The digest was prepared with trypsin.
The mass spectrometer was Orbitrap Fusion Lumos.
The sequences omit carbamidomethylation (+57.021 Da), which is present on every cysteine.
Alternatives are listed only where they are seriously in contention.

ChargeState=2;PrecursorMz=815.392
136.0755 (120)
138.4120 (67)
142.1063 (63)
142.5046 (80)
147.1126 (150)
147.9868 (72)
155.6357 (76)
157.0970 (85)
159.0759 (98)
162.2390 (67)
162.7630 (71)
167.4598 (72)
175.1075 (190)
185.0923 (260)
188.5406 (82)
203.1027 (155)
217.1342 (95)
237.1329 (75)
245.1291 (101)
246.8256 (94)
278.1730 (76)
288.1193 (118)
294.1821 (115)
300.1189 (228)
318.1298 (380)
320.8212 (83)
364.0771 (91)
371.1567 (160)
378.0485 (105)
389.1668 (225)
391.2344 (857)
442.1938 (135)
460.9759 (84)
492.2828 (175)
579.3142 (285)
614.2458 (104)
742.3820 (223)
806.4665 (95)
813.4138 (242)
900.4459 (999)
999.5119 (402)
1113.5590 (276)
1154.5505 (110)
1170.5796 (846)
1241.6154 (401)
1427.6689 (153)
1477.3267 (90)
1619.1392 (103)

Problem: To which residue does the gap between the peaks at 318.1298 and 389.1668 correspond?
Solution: A gap of 71.0370 fits alanine (A), residue mass 71.0371.

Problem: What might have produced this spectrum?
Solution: TTDAAGNVSAYSTPFK (prob. 99%)

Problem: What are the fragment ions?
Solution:
900.45  y8
391.23  y3
1170.58  y11
999.51  y9
1241.62  y12
318.13  b3
579.31  y5
1113.56  y10
185.09  b2-H2O
813.41  y7
300.12  b3-H2O
389.17  b4
742.38  y6
175.11  a2
492.28  y4
371.16  b4-H2O
203.10  b2
1427.67  y14
147.11  y1
442.19  b5-H2O
136.08  immonium Y
288.12  int TDA
294.18  y2
614.25  b7-NH3
245.13  int PF
159.08  int SA
217.13  int PF-CO

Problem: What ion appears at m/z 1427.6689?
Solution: Peak m/z 1427.6689 -> y14: the last 14 residues (DAAGNVSAYSTPFK), charge 1+.

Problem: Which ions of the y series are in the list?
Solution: y1, y2, y3, y4, y5, y6, y7, y8, y9, y10, y11, y12 and y14.